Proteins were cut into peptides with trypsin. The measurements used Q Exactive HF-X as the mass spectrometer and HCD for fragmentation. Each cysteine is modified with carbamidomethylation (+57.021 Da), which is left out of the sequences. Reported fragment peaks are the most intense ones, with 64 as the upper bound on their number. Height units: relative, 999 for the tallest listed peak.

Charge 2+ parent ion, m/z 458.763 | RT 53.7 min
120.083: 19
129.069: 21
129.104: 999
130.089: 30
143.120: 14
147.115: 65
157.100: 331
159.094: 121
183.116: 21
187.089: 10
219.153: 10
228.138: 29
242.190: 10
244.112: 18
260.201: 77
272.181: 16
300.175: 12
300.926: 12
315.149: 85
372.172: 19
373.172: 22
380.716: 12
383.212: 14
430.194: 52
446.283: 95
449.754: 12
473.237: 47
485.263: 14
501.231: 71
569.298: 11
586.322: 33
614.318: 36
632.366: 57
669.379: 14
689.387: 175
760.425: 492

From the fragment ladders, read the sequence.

Given a precursor m/z of 458.763 and a charge of 2+, the neutral mass equals 915.511 Da.

Take water plus a proton (19.018) as the start and read the y series from the C-terminus:
y1 147.115: +128.097 = K
y2 260.201: +113.086 = L/I
y3 446.283: +186.082 = W
y4 632.366: +186.083 = W
y5 689.387: +57.021 = G
y6 760.425: +71.038 = A
From the final y ion to the full peptide (MH+): 156.09 = possibly R, or G + V

In the b series, reading runs from the N-terminus and begins at a proton (1.007):
b 157.100: +156.093 = possibly R, or G + V
b 228.138: +71.038 = A

These steps get as far as <gap 156.093>AGWWLK, leaving the gaps open. Each L may be isoleucine.

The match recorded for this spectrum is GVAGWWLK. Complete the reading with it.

GV weighs 156.090, for the gap of 156.093.
Its calculated mass is 915.497 Da, and the precursor gives 915.511.

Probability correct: 0.99
Fragment ions: 129.069 = internal AG | 129.104 = a2 | 130.089 = y1-NH3 | 147.115 = y1 | 157.100 = b2 | 159.094 = imm(W) | 228.138 = b3 | 242.190 = y2-H2O | 244.112 = internal GW | 260.201 = y2 | 272.181 = internal WL-CO | 300.175 = internal WL | 315.149 = internal AGW | 373.172 = internal WW | 380.716 = y6^2 | 430.194 = internal GWW | 446.283 = y3 | 449.754 = prec-H2O^2 | 501.231 = internal AGWW | 632.366 = y4 | 689.387 = y5 | 760.425 = y6